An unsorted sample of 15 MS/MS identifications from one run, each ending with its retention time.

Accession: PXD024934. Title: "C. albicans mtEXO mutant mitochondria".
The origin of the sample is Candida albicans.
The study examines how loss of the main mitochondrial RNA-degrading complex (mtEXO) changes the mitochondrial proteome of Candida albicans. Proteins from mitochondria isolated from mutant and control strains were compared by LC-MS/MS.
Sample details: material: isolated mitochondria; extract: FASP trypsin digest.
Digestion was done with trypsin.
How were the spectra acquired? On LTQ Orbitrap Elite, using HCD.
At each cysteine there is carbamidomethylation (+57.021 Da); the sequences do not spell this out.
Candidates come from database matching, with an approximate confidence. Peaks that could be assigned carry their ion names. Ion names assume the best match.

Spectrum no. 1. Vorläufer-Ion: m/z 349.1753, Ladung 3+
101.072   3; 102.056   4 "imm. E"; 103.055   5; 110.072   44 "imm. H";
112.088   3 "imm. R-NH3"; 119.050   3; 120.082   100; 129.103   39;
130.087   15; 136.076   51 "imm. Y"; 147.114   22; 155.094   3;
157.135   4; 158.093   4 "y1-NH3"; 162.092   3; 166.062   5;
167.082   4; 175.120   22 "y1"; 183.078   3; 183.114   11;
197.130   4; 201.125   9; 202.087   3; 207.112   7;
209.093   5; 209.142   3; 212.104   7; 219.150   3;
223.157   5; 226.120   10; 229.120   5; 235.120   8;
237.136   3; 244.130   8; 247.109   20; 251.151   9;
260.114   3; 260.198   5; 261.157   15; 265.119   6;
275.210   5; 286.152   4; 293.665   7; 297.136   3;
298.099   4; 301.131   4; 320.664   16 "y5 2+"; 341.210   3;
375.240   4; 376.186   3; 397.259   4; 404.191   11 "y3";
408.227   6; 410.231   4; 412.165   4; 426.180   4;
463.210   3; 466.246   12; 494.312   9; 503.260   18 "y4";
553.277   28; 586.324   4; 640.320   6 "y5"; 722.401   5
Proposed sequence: IEYHVNDR (firm)
Eluted at 29.0 min

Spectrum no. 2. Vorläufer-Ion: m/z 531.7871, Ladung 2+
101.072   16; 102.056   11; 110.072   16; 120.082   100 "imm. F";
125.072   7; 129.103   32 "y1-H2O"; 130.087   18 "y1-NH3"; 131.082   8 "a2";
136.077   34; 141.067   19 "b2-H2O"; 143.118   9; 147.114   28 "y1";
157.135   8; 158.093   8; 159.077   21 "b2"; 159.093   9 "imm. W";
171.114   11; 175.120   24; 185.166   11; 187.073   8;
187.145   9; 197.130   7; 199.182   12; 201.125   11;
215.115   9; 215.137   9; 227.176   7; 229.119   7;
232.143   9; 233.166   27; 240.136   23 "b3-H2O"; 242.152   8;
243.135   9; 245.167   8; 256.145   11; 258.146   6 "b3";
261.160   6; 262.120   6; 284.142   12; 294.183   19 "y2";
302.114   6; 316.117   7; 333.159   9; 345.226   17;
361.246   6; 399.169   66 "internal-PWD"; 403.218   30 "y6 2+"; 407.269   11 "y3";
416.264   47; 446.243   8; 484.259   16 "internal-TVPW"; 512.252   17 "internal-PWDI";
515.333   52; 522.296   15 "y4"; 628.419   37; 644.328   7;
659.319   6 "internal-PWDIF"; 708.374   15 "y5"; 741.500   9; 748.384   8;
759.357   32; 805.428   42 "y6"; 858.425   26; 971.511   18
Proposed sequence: GTVPWDIFK (firm)
Eluted at 125.6 min

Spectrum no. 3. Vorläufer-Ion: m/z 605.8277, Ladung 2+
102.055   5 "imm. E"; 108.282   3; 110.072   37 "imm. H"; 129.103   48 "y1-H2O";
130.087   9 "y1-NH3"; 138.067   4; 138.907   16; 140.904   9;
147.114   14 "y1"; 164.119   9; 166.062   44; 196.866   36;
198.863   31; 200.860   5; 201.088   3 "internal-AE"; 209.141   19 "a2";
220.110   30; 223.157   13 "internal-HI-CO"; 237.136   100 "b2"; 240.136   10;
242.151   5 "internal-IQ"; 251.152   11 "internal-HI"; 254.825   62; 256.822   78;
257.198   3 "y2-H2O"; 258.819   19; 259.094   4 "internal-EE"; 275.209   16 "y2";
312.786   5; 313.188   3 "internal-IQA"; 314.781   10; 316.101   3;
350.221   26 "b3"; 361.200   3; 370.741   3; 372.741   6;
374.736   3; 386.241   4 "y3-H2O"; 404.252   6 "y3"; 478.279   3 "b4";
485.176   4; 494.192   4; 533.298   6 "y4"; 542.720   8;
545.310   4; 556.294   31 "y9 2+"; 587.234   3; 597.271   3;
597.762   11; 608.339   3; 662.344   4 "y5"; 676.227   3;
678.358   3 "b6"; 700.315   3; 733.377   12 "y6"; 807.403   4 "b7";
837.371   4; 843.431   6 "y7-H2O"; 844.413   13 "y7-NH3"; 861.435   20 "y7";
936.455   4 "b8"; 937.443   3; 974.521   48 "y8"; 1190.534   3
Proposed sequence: VHIQAEEEKK (firm)
Eluted at 20.0 min

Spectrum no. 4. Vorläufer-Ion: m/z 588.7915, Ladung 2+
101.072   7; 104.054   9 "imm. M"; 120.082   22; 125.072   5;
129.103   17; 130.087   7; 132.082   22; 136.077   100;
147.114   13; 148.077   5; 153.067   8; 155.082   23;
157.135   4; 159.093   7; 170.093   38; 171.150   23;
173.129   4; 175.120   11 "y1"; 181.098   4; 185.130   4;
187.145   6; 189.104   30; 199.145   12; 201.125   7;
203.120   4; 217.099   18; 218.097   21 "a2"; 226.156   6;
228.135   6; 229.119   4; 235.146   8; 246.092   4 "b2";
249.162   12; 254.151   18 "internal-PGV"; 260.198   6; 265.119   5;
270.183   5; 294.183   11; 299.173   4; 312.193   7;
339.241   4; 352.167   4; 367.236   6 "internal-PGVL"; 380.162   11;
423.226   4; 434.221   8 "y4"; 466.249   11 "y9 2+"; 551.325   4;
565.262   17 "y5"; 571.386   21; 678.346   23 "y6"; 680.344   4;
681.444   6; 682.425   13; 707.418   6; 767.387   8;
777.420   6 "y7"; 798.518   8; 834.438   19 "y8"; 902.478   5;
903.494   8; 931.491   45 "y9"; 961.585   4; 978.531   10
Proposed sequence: NMPGVLMAMGR (firm)
Probable second peptide in the scan: VVAAEGVGSLFK/2 at m/z 588.84, with y1 147.114, b2 199.145, b3 270.183, y2 294.183, y5 551.325, y7 707.418, y10 978.531
Eluted at 95.7 min

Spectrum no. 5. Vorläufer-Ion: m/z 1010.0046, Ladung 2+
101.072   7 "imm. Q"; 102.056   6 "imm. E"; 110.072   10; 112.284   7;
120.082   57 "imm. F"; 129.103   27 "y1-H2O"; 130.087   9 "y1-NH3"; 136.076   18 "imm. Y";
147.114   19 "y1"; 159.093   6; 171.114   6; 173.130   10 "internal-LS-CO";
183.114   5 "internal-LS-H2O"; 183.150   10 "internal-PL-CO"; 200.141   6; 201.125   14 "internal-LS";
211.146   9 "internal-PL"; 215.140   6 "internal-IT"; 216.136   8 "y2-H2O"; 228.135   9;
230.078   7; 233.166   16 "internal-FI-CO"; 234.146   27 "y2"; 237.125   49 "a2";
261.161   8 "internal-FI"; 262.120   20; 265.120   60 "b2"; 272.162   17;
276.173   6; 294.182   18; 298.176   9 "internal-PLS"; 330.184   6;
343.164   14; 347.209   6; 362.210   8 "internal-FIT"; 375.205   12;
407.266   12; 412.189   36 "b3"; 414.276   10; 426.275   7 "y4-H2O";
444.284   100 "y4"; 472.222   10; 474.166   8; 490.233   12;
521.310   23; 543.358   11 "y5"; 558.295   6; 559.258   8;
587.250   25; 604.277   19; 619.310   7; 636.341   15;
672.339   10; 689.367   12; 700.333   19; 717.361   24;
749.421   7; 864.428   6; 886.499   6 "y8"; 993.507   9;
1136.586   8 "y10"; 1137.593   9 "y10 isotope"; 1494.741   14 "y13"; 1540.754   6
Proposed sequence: TYFITEQSYDEVVPLSK (firm)
Eluted at 114.9 min

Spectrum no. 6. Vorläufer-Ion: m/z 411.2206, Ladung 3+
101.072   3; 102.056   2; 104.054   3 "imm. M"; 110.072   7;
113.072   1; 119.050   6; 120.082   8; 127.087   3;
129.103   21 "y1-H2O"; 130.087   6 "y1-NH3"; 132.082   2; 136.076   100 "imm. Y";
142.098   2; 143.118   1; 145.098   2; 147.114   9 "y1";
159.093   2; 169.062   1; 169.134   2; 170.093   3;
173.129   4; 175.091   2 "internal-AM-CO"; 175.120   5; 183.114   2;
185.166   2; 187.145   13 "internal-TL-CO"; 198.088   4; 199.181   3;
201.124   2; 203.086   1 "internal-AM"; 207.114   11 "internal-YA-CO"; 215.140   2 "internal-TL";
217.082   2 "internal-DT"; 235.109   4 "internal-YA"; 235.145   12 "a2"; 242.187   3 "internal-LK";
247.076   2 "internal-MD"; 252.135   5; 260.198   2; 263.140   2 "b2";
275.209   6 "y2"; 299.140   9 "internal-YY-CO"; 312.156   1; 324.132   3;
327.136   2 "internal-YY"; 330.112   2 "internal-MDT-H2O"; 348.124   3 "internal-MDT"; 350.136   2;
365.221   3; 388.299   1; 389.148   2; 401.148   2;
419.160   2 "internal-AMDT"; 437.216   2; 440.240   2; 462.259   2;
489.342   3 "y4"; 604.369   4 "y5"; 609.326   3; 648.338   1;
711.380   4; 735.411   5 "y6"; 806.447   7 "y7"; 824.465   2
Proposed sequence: VYYAMDTLKK (firm)
Eluted at 50.9 min

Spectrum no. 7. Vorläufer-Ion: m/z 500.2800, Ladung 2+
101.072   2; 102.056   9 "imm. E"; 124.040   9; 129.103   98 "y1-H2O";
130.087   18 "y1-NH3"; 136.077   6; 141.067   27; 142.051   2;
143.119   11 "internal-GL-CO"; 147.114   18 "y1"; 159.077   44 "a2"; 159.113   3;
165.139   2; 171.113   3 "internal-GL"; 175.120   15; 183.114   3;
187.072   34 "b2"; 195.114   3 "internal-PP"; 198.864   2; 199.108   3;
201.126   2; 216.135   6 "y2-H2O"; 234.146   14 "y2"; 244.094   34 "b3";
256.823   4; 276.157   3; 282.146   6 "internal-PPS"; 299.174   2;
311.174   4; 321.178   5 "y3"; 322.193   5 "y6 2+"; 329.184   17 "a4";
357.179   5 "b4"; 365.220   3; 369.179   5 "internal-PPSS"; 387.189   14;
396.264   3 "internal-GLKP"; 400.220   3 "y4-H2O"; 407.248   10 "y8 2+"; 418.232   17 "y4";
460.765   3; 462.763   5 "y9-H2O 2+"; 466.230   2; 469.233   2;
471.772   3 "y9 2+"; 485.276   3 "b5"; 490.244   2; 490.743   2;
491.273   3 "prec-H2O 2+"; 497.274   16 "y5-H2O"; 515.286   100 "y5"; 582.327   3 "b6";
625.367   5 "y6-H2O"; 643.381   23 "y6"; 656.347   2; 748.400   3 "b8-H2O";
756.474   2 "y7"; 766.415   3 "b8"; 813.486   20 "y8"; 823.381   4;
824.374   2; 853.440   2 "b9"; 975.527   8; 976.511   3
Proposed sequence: GEGLKPPSSK (firm)
Eluted at 24.4 min

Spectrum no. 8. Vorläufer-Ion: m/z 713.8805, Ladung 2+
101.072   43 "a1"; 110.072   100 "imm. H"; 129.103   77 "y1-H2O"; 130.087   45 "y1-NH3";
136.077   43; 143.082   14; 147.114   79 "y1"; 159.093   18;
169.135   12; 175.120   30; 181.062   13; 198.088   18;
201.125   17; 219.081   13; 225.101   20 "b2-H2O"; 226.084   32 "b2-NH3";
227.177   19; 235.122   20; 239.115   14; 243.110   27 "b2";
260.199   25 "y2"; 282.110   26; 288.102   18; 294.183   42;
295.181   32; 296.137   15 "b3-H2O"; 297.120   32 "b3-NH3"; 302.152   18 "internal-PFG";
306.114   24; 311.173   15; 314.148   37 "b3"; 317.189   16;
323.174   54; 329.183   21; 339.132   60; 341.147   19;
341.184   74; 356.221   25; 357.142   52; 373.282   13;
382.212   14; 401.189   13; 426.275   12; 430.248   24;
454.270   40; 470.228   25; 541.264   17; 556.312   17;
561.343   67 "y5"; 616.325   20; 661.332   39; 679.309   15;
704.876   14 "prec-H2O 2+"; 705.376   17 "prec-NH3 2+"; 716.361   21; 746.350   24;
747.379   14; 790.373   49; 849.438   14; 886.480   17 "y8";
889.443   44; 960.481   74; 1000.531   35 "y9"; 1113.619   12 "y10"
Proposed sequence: QNAINSTHPFGIK (firm)
Eluted at 55.9 min

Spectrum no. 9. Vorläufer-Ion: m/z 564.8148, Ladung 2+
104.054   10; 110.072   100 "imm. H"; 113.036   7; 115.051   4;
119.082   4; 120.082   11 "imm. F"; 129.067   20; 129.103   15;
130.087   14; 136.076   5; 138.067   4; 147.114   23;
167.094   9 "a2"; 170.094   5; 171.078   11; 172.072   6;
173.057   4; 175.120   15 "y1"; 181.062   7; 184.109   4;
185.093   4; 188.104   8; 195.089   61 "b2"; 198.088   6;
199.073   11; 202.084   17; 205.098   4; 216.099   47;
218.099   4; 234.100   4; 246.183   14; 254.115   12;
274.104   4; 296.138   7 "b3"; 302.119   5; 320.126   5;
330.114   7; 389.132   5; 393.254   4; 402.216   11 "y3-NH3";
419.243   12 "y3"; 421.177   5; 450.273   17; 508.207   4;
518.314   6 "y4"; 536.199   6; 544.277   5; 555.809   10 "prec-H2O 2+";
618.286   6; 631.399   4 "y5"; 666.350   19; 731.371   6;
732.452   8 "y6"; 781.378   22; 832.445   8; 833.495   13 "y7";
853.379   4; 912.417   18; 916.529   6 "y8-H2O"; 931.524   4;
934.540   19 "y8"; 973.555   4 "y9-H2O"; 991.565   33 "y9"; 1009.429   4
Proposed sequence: HGTTTIVPFR (firm)
Probable second peptide in the scan: TNMDTDGFVK/2 at m/z 564.26, with y1 147.114, b2 216.099, y2 246.183, y3 393.254, y4 450.273, y6 666.350, y7 781.378, y8 912.417
Eluted at 51.3 min

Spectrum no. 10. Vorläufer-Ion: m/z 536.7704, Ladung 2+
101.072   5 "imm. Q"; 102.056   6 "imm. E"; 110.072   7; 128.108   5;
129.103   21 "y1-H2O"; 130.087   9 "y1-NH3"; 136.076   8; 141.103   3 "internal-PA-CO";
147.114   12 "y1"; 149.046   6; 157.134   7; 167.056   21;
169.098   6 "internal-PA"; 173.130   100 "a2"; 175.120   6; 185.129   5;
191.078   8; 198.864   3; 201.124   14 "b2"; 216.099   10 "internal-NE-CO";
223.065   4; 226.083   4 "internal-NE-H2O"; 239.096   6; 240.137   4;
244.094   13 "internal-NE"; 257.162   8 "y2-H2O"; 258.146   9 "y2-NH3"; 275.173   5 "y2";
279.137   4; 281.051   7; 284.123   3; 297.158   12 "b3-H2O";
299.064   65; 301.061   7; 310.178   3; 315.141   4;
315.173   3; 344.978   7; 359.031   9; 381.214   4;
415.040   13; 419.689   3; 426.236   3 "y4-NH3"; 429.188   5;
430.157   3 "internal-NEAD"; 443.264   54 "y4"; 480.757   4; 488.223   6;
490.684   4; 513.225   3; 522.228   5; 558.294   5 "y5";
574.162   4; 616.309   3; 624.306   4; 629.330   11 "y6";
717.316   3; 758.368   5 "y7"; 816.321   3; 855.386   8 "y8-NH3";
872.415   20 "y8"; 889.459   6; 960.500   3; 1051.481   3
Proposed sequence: SINEADPAQK (firm)
Eluted at 24.7 min

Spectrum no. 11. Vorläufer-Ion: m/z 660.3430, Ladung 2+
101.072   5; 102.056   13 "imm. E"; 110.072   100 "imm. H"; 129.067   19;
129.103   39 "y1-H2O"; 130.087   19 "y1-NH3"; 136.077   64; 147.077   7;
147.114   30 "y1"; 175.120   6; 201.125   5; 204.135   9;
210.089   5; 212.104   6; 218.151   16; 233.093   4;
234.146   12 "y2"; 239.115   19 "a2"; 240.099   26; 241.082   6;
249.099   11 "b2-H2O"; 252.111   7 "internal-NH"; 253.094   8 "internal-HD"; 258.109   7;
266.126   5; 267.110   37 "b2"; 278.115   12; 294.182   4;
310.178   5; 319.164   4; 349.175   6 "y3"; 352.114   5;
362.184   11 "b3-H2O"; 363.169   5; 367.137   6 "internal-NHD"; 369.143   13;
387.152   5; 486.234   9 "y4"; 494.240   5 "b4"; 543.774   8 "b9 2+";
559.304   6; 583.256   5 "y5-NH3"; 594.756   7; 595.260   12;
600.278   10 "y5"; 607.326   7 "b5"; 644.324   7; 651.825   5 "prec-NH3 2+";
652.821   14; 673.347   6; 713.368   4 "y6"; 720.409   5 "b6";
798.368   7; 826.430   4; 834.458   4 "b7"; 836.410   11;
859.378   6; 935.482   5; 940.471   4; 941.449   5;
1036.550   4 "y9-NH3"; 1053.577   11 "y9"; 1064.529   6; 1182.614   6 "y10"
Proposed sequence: HELNLINHDSK (firm)
Eluted at 33.4 min

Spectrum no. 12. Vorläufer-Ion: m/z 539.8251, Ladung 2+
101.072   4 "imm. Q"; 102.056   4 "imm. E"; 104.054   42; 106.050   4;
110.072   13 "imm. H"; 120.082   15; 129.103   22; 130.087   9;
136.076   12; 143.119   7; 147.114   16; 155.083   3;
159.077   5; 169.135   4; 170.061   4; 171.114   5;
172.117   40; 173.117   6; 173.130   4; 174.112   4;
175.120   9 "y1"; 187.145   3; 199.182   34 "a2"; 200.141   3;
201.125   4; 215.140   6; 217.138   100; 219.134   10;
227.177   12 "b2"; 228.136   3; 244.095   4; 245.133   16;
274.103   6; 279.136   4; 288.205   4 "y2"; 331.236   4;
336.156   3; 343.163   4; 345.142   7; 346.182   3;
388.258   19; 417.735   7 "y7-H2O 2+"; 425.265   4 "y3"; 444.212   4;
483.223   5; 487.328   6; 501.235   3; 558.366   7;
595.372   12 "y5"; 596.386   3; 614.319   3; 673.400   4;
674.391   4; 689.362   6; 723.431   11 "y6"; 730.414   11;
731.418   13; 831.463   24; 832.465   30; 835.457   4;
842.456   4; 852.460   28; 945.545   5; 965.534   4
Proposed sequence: LLEQGLHLR (firm)
Eluted at 59.8 min

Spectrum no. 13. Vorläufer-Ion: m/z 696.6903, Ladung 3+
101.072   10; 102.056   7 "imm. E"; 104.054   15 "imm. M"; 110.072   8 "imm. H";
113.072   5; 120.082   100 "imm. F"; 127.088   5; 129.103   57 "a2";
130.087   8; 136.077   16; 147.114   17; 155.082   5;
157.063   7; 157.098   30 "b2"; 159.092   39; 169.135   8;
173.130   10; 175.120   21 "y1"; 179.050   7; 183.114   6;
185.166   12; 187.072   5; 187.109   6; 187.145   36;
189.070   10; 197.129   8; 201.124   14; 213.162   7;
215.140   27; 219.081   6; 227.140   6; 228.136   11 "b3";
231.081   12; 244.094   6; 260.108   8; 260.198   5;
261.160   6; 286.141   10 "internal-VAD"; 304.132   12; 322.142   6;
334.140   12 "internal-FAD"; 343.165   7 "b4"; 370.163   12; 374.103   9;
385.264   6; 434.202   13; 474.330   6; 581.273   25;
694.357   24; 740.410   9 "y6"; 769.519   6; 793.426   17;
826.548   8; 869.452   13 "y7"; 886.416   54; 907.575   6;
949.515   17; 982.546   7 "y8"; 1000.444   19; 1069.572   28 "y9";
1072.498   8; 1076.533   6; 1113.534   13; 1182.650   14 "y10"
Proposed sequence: GVADMFADVISIESLHLDR (firm)
Eluted at 168.2 min

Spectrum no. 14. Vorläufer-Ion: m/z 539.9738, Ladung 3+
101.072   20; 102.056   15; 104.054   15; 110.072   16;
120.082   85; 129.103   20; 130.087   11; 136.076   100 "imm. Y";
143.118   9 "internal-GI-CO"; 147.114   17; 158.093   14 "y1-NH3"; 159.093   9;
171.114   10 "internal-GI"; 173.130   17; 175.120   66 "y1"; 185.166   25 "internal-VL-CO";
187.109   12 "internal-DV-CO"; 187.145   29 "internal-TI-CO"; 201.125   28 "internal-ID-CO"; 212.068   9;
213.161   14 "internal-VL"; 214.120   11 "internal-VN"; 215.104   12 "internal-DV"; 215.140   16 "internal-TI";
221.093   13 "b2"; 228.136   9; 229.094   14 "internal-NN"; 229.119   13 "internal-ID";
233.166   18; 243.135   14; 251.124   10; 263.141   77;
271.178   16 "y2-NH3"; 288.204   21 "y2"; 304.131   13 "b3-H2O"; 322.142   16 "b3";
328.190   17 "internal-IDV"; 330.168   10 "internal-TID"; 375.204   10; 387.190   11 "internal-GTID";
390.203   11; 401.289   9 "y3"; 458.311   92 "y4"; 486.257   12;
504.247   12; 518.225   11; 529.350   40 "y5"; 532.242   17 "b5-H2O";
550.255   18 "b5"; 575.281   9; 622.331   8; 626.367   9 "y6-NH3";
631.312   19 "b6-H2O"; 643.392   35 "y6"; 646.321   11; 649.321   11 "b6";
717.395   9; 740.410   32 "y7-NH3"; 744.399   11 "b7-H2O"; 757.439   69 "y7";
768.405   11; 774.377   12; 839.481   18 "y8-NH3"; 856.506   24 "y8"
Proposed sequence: YGTIDVLVNNAGILR (firm)
Eluted at 124.9 min

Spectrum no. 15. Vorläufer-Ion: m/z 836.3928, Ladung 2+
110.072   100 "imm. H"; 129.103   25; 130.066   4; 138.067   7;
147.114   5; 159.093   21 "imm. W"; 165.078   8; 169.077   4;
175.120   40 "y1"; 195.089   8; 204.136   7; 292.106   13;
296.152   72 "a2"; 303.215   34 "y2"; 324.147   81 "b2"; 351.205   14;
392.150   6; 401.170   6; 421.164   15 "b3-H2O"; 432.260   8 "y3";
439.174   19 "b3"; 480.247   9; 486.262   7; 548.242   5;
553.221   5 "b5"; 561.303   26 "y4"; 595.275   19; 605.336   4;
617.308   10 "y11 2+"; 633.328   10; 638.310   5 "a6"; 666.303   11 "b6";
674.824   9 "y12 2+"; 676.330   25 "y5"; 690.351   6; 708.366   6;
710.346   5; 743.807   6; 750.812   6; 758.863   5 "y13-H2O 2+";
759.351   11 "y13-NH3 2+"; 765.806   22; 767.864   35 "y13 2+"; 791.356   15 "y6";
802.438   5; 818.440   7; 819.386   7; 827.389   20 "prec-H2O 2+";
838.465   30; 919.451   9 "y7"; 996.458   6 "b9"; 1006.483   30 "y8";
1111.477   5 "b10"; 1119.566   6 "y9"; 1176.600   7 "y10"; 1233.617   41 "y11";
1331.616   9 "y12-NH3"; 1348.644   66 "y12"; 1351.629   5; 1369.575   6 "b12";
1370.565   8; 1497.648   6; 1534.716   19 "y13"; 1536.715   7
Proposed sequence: HWDGGISKDDEEKR (firm)
Eluted at 28.1 min